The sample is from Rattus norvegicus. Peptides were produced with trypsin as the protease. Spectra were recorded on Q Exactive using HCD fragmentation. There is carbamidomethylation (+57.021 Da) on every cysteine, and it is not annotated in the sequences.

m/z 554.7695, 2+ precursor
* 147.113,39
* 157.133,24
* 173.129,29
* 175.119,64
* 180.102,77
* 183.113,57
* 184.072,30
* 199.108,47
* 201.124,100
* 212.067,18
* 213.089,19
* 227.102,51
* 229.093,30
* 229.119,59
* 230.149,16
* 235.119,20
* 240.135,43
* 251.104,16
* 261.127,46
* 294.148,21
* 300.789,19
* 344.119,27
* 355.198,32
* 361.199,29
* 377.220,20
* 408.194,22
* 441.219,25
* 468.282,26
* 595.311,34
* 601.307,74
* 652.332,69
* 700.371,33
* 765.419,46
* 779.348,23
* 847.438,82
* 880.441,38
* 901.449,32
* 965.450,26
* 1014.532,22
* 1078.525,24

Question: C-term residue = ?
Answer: R (arginine).

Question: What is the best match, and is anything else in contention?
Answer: NNDLGPHWR
Estimated probability: 0.99

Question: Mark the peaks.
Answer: 652.332 y5, 175.119 y1, 765.419 y6, 880.441 y7, 595.311 y4, 229.093 b2, 361.199 y2, 344.119 b3, 212.067 b2-NH3

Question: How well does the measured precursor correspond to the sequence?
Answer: The mass error is +3.1 ppm, as the calculated m/z is 554.7678.

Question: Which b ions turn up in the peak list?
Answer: b2 and b3.